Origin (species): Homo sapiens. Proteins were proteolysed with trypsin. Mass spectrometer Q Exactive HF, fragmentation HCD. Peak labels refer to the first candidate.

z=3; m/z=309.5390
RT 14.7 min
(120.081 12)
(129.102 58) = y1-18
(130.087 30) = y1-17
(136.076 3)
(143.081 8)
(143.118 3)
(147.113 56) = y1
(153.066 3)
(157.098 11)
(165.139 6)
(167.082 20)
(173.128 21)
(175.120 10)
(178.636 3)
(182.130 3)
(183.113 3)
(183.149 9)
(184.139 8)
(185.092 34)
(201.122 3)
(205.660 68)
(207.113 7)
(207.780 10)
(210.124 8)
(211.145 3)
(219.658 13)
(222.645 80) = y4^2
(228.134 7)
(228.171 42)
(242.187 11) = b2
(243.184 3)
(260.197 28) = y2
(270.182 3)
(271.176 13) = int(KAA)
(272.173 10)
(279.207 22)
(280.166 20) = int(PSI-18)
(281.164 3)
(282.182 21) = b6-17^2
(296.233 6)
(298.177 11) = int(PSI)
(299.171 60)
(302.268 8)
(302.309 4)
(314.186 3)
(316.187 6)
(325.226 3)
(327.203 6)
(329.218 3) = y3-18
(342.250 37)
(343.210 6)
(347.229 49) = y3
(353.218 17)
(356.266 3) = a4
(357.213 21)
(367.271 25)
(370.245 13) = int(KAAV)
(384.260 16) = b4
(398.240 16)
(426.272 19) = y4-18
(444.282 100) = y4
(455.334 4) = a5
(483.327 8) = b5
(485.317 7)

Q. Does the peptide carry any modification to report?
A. Nope.

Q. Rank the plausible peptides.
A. IKAAVPSIK 0.99

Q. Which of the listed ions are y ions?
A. y1, y2, y3 and y4.

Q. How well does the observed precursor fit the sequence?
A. From the calculated m/z, 309.5393, an error of -0.9 ppm follows.

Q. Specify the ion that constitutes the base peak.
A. The m/z 444.282 peak is y4, meaning the last 4 residues (PSIK), charge 1+.

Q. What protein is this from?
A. Phosphoglycerate kinase 1 (PGK1, P00558), residues 40 to 48.